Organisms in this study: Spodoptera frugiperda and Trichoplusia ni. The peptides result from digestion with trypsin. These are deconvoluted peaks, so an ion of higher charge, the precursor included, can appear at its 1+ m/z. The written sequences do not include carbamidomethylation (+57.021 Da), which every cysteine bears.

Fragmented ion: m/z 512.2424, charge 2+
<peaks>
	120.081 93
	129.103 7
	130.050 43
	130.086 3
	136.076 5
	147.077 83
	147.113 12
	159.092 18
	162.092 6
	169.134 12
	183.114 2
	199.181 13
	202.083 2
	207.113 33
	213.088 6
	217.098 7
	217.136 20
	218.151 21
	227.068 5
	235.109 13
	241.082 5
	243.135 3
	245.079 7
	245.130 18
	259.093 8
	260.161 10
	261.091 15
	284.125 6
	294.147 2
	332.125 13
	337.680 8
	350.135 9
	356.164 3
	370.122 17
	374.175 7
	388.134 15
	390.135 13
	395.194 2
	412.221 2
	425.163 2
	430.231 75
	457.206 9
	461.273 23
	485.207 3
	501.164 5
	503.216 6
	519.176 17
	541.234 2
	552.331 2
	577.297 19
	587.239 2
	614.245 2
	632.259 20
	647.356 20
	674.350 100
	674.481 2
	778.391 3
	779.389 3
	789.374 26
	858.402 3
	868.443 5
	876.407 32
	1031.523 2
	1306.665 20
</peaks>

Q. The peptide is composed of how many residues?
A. 9 residues long.

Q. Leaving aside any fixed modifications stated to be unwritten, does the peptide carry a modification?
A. No modification to report.

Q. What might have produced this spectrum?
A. {"FSDPFPDAK": 0.99}

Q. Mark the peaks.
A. y1+ at 147.113, y2+ at 218.151, y4+ at 430.231, y5+ at 577.297, y6+ at 674.350, y6++ at 337.680, y7+ at 789.374, y7++ at 395.194, y8+ at 876.407, b2+ at 235.109, b3+ at 350.135, y1-H2O+ at 129.103, y1-NH3+ at 130.086, y4-H2O+ at 412.221, y8-H2O+ at 858.402, b2-H2O+ at 217.098, b3-H2O+ at 332.125, a2+ at 207.113, int(DP) at 213.088, int(PF-CO) at 217.136, int(PF) at 245.130, int(PDA) at 284.125, int(DPFP) at 457.206, imm(F) at 120.081